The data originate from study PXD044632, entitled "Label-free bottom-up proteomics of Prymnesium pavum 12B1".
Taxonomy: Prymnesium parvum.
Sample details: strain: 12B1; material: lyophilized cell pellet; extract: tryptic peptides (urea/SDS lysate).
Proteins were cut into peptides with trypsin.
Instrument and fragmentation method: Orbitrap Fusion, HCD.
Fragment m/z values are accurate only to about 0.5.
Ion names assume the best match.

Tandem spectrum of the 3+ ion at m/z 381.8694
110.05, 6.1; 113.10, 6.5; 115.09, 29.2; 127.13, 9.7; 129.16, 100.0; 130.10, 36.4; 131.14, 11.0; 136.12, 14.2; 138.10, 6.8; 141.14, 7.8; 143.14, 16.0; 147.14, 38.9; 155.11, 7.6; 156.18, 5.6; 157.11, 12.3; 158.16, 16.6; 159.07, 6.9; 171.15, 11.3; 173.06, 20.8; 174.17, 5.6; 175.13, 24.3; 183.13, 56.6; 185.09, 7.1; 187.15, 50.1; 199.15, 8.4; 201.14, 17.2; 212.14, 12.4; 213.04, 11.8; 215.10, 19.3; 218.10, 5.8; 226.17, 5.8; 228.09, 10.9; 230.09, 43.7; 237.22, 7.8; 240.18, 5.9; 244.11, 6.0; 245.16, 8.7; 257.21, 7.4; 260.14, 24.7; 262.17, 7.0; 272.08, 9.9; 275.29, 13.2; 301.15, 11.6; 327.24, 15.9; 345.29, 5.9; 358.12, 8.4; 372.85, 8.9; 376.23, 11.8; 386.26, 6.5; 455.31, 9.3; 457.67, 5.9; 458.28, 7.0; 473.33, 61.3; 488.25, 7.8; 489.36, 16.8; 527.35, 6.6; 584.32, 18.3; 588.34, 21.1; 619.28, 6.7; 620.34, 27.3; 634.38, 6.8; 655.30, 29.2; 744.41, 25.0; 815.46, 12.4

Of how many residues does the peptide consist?
Number of residues: 12.

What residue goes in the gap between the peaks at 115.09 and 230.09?
It works out to 115.00, which fits aspartate (D) (residue mass 115.03).

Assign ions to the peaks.
147.14 y1 +K, 275.29 y2 +K, 138.10 y2++, 376.23 y3 +T, 473.33 y4 +P, 237.22 y4++, 588.34 y5 +D, 744.41 y7 +GV, 372.85 y7++, 815.46 y8 +A, 115.09 b2 +GG, 230.09 b3 +D, 129.16 y1-H2O, 257.21 y2-H2O, 455.31 y4-H2O, 212.14 b3-H2O, 327.24 b8-H2O++, 301.15 a4

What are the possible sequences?
GGDVAGVDPTKK [99%]